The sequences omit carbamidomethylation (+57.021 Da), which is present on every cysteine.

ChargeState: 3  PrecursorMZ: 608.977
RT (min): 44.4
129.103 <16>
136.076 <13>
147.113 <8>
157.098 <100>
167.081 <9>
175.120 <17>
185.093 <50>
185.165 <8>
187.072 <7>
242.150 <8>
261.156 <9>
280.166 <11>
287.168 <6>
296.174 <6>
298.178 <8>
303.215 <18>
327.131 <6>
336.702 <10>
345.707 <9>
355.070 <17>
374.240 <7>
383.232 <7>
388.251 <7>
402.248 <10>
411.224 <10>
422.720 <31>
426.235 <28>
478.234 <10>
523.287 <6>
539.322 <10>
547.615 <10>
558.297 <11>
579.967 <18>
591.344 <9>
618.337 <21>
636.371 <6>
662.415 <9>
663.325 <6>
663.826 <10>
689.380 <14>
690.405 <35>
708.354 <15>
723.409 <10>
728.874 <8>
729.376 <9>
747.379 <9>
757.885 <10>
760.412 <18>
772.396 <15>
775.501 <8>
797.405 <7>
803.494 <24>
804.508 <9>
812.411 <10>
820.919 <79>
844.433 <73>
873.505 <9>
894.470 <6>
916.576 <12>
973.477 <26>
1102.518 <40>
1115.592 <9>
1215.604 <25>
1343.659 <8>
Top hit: SPPSLQIEEPEWEKR
Confidence in the match: 99%
Formula: C81H125N21O27
Theoretical neutral mass: 1823.9054 Da
Bonds covered: 13 of 14
From protein: Protein FAM234B (FAM234B, A2RU67)
Protein positions: 354-368
Organism: Homo sapiens
Order not fixed by the main ion series: W12-E13
Fragment annotation: 157.098 is a2, 820.919 is y13 2+, 844.433 is y6, 185.093 is b2, 1102.518 is y8, 422.720 is y6 2+, 426.235 is internal PSLQ, 973.477 is y7, 1215.604 is y9, 618.337 is y4, 303.215 is y2, 579.967 is y14 3+, 175.120 is y1, 772.396 is y12 2+, 280.166 is internal PSL-H2O, 539.322 is internal PSLQI, 812.411 is y13-NH3 2+, 478.234 is y7-H2O 2+, 663.826 is y10-NH3 2+, 723.409 is b7, 547.615 is y13 3+, 747.379 is y5, 729.376 is y5-H2O, 167.081 is b2-H2O, 242.150 is internal LQ, 728.874 is y11 2+, 298.178 is internal PSL, 1343.659 is y10, 663.325 is y10-H2O 2+, 523.287 is internal PPSLQ, 636.371 is internal PPSLQI

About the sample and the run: Taxon: Homo sapiens. The data were collected using HCD fragmentation.